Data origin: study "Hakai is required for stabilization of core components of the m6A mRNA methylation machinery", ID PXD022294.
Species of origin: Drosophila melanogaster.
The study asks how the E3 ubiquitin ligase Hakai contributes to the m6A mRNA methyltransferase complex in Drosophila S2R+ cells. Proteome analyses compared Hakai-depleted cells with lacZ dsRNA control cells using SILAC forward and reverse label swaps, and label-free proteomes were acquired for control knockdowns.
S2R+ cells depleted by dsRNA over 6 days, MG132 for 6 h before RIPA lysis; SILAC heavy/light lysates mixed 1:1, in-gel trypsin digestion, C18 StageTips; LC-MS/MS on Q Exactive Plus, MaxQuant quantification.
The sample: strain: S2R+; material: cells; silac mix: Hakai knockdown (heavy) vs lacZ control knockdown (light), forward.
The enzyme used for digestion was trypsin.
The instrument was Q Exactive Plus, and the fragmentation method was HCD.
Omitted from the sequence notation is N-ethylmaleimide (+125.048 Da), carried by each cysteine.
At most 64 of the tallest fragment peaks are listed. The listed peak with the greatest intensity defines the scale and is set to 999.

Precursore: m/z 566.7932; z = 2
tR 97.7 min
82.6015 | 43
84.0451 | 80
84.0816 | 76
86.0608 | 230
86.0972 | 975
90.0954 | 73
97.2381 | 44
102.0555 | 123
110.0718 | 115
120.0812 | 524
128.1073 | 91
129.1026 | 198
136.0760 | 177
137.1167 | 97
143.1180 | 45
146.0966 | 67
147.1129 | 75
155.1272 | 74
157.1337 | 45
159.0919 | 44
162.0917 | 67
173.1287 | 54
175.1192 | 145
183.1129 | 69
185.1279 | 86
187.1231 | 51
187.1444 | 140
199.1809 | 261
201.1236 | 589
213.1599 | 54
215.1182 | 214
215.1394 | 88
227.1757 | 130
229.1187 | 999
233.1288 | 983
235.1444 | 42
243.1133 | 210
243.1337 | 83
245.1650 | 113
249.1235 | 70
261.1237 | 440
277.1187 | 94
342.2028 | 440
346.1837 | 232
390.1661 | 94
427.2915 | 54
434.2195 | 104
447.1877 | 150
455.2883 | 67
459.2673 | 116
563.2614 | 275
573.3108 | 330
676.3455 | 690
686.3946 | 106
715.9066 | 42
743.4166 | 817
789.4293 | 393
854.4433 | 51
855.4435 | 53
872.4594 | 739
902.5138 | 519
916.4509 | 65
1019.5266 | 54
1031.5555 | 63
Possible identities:
* (+42.01)-AFEGLNLGNR	80%
Precursor neutral mass: 1131.572 Da
Assignments: 84.0451: E-H2O immonium, 86.0608: a1, 86.0972: L/I immonium, 102.0555: E immonium, 120.0812: F immonium, 175.1192: y1, 233.1288: a2, 243.1133: b2-H2O, 249.1235: int. FE-CO, 261.1237: b2, 277.1187: int. FE, 346.1837: y3, 390.1661: b3, 447.1877: b4, 459.2673: y4, 573.3108: y5, 686.3946: y6, 743.4166: y7, 854.4433: y8-H2O, 855.4435: y8-H2O isotope, 872.4594: y8, 1019.5266: y9